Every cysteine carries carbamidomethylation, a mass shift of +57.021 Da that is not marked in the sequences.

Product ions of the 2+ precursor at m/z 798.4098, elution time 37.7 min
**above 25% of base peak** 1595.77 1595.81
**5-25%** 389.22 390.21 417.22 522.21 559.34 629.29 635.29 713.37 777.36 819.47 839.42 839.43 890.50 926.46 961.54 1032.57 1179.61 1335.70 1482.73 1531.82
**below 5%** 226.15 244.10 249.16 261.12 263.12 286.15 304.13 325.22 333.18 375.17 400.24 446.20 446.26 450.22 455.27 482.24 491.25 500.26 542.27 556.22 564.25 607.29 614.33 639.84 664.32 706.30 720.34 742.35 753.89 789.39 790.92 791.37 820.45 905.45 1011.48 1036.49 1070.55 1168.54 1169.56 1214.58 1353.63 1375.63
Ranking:
1. LM[Oxidation]GVM[Oxidation]AAAPYLLEGK	0.99
Mods: oxidation on M2 and oxidation on M5; Share of listed intensity explained: 60%; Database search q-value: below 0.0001; Protein: Multifunctional fatty acid oxidation complex subunit alpha FadJ (CCNA_00074, A0A0H3C4F3); Position in protein: 166-180; Organism: Caulobacter vibrioides; Order not fixed by the main ion series: P9-Y10, E13-K15
Marked peaks: 1595.81 -> parent; 890.50 -> y8; 819.47 -> y7; 777.36 -> b8; 1032.57 -> y10; 1179.61 -> y11; 417.22 -> b4; 1482.73 -> y14; 961.54 -> y9; 635.29 -> b6; 1335.70 -> y13; 713.37 -> b8-CH4SO; 559.34 -> y5; 304.13 -> internal M[Oxidation]GV; 261.12 -> b2; 564.25 -> b5; 333.18 -> y3; 607.29 -> a6; 446.26 -> y4; 500.26 -> b5-CH4SO; 639.84 -> y12++; 789.39 -> parent-H2O++

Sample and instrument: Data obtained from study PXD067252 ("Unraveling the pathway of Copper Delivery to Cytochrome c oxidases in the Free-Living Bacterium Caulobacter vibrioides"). The sample material stems from Caulobacter vibrioides NA1000. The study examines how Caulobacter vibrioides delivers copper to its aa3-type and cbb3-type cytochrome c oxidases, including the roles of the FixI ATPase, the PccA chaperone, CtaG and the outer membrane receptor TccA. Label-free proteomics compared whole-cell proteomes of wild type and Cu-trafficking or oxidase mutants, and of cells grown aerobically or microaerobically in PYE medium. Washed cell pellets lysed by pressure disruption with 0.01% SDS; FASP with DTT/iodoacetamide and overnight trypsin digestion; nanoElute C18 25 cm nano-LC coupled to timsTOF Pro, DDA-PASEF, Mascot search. Recorded for this sample: strain: NA1000; material: whole cells. Cleaved with trypsin. MS instrument: timsTOF Pro.